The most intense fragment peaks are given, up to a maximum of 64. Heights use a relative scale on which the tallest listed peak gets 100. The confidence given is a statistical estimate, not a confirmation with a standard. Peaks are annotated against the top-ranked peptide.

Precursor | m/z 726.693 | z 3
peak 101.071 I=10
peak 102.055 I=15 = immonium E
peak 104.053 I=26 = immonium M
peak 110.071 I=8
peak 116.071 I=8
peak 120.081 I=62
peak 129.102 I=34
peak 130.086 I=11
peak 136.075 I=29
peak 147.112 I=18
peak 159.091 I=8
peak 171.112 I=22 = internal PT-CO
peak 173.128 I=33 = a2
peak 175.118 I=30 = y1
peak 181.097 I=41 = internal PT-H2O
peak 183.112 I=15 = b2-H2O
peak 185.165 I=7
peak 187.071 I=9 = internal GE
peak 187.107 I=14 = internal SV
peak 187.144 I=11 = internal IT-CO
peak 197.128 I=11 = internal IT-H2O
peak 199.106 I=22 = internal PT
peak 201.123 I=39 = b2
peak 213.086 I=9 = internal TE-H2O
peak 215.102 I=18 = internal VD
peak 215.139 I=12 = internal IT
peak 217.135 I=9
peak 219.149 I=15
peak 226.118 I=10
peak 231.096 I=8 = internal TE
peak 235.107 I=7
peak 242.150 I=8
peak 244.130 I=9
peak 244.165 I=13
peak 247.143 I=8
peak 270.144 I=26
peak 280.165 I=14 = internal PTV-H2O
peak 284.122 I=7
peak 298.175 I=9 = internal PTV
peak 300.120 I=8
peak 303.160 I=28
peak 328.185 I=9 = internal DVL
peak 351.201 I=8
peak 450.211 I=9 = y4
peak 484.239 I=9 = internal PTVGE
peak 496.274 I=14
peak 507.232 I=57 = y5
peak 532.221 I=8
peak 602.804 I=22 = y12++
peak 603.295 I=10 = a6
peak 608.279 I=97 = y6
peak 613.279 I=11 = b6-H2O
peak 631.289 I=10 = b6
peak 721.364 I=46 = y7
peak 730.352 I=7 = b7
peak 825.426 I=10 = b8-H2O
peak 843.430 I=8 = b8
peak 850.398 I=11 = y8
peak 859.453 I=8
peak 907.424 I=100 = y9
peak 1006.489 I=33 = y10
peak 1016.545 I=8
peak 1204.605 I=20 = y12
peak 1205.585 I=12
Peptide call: VTESVDVLMPTVGEITGGSMR
Est. probability: 0.90
Also possible: nothing close
PTMs: none | Chemical formula: C91H156N24O33S2 | Backbone bonds with an ion: 13 of 20 | Neutral mass: 2177.057 Da | Order not shown by the fragments: V1-T2, E3-D6, P10-T11, G18-M20

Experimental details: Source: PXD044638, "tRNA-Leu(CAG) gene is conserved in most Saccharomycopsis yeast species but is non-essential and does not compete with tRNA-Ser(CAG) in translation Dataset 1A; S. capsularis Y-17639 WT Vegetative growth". Species of origin: Saccharomycopsis capsularis. Sample conditions: strain: NRRL Y-17639; genotype: wild type; material: cells; medium: YPD agar; time: vegetative growth, 3 days. Digestion protease: trypsin. MS used: Q Exactive. Charge deconvolution was applied to those fragments whose charge was readable.